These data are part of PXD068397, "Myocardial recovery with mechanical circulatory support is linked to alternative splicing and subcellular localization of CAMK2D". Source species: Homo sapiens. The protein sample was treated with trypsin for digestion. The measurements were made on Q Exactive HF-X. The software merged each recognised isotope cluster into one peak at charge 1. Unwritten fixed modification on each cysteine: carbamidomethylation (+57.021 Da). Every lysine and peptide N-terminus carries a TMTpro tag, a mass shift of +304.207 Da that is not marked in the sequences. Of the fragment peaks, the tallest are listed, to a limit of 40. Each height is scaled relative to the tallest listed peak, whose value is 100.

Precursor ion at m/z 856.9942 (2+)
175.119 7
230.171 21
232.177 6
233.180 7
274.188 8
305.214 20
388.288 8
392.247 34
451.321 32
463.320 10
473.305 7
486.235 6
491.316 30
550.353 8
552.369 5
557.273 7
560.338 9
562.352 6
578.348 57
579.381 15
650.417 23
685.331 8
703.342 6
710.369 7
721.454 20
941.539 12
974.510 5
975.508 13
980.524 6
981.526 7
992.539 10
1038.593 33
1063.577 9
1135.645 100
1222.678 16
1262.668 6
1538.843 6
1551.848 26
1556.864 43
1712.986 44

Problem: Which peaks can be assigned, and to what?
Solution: 305.214 intact tag; 392.247 b1+; 451.321 y1+; 463.320 a2+; 473.305 b2-H2O+; 486.235 internal-PPGYA; 491.316 b2+; 550.353 a3+; 557.273 internal-PPGYAA; 560.338 b3-H2O+; 562.352 y2-NH3+; 578.348 b3+; 579.381 y2+; 650.417 y3+; 721.454 y4+; 941.539 y6+; 992.539 b7+; 1038.593 y7+; 1063.577 b8+; 1135.645 y8+; 1222.678 y9+; 1262.668 b10+; 1712.986 precursor+

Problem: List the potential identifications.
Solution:
- SVSPPGYAAQK - 0.99

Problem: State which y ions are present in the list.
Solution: y1, y2, y3, y4, y6, y7, y8 and y9.